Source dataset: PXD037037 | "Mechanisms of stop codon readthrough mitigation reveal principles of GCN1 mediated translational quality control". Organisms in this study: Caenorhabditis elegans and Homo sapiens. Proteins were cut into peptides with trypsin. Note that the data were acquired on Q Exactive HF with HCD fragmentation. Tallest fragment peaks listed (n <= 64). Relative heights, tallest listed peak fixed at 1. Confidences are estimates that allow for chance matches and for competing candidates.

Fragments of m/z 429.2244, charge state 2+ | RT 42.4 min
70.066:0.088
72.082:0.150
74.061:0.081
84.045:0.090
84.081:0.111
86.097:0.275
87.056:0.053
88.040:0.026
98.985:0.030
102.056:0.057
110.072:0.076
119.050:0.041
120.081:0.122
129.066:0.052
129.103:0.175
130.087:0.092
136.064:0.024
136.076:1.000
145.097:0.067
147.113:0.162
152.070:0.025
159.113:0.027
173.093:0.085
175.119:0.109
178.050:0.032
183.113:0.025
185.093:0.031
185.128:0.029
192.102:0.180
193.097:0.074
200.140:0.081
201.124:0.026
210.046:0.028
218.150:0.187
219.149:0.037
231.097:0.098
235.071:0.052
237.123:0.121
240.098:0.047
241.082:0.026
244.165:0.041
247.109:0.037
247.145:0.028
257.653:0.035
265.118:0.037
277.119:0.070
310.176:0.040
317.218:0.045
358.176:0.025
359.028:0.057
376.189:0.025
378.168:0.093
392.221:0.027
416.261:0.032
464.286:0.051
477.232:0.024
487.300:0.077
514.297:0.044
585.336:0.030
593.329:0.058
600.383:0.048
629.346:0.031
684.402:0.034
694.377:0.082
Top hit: YTEFVAK 99%
PTMs: none | Elemental formula: C41H60N8O12 | Order not fixed by the main ion series: none
What each peak is: Imm-Y 136.076 | y2 218.150 | y1-H2O 129.103 | y1 147.113 | Imm-V 72.082 | Imm-F 120.081 | a2 237.123 | Imm-K-NH3 84.081 | internal-TE 231.097 | internal-TEF 378.168 | y1-NH3 130.087 | Imm-E-H2O 84.045 | y6 694.377 | y2-H2O 200.140 | Imm-T 74.061 | internal-EF 277.119 | y5 593.329 | Imm-E 102.056 | y4 464.286 | y3 317.218 | internal-FV-CO 219.149 | b2 265.118 | b2-H2O 247.109 | internal-FV 247.145 | y2-NH3 201.124 | internal-EFV 376.189 | internal-EFV-H2O 358.176 | internal-TEFV 477.232